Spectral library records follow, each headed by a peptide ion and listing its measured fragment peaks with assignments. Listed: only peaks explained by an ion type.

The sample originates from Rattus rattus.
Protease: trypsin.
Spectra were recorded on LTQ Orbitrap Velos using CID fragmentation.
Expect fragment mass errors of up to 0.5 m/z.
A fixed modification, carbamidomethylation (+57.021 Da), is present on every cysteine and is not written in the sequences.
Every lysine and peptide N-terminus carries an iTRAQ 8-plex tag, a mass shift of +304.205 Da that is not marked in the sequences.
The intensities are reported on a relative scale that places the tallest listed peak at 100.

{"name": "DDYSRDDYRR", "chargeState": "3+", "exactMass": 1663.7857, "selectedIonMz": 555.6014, "mass_to_charge": [420.32, 528.49, 586.45, 745.81, 175.15, 565.89, 623.51, 494.28, 609.34, 421.32, 471.38, 592.34, 535.29, 476.30, 591.34, 495.24], "height": [100.0, 83.6, 68.8, 34.7, 26.7, 26.4, 25.1, 23.1, 20.7, 12.6, 12.4, 9.6, 9.5, 7.7, 7.1, 6.6], "ann": ["b1", "b6 2+", "b7 2+", "b9 2+", "y1", "y8 2+", "y9 2+", "y3", "y4", "b1 13C", "b5 2+", "y4-NH3", "b2", "y3-H2O", "y4-H2O", "y3 13C"]}
Assignment confidence: 99%